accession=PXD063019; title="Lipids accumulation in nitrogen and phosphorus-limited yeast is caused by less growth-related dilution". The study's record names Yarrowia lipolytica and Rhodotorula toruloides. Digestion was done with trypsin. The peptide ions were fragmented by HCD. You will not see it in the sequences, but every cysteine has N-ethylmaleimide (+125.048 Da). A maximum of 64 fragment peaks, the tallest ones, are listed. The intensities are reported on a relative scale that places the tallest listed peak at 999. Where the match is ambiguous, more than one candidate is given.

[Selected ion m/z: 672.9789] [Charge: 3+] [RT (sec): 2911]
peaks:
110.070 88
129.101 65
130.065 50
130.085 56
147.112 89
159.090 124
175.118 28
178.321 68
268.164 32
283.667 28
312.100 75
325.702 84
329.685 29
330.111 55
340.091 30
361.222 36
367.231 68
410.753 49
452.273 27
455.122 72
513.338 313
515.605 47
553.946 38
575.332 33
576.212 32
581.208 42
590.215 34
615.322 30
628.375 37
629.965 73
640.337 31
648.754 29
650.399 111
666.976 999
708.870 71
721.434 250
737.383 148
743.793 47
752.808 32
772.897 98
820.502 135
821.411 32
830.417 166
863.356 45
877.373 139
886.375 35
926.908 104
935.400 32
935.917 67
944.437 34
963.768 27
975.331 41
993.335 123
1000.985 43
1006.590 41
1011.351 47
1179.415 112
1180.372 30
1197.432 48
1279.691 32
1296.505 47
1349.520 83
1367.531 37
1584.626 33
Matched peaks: 147.11 = y1 +K; 513.34 = y5; 650.40 = y6 +H; 325.70 = y6^2+; 721.43 = y7 +A; 361.22 = y7^2+; 820.50 = y8 +V; 410.75 = y8^2+; 1006.59 = y9 +W; 1279.69 = y12 +DGT; 640.34 = y12^2+; 708.87 = y13^2+ +H; 737.38 = y14^2+ +G; 772.90 = y15^2+ +A; 515.61 = y15^3+; 830.42 = y16^2+ +D; 553.95 = y16^3+; 944.44 = y17^2+ +C; 629.97 = y17^3+; 1011.35 = b9; 1197.43 = b10 +W; 1296.51 = b11 +V; 648.75 = b11^2+; 1367.53 = b12 +A; 752.81 = b13^2+ +H; 886.38 = b16^2+ +PGL; 935.92 = b17^2+ +V; 129.10 = y1-H2O; 130.09 = y1-NH3; 821.41 = y16-H2O^2+; 340.09 = b2-H2O; 455.12 = b3-H2O; 993.34 = b9-H2O; 1179.42 = b10-H2O; 590.22 = b10-H2O^2+; 1349.52 = b12-H2O; 743.79 = b13-H2O^2+; 877.37 = b16-H2O^2+; 926.91 = b17-H2O^2+; 330.11 = a2; 666.98 = prec-H2O^3+; 268.16 = int PGL; 110.07 = H immonium; 159.09 = W immonium
Best candidate: ECDAGHDGTWVAHPGLVK
Estimated confidence: high
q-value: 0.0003
Neutral mass: 2015.915 Da